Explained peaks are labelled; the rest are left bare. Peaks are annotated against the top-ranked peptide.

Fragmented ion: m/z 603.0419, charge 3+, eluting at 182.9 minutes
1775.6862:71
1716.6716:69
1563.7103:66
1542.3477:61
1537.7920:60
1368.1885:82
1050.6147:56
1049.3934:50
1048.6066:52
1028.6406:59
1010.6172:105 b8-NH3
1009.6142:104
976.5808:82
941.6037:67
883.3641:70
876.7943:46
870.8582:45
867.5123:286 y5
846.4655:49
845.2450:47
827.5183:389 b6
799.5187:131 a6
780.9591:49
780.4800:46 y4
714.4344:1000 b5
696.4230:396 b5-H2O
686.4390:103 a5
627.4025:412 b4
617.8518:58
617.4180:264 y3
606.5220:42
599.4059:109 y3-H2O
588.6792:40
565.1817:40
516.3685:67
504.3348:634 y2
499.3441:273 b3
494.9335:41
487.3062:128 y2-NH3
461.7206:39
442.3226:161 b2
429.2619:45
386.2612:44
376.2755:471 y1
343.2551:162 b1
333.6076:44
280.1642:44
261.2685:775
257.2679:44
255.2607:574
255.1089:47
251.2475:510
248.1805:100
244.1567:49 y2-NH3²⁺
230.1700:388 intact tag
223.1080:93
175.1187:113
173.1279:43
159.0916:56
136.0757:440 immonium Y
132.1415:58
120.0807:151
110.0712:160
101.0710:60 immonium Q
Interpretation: [TMT6plex]-LVGQSIISYLQK[TMT6plex] (confidence 99%)
Mods: a TMT 6/10/11-plex tag on the N-terminus and a TMT 6/10/11-plex tag on K12
Chemical formula: C78[13C]8H145N17[15N]2O22
Calculated monoisotopic mass: 1806.1021 Da
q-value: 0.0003
Protein match: Coatomer subunit alpha (MGAL_10B085042, A0A8B6EAM9)
Taxon: Mytilus galloprovincialis
Precursor neutral mass: 1806.104 Da
Residues whose order the peaks leave open: none

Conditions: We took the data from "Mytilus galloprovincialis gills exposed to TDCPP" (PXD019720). Organism of origin: Mytilus galloprovincialis. Sample details: run type: fraction series; material: gills; mixed conditions: control, solvent control (acetone) and TDCPP 10 µg/L at 7 and 28 days; extract: high pH reversed-phase peptide fraction; fraction: fraction 8. The sample was digested using trypsin. Spectrometer: LTQ Orbitrap Elite.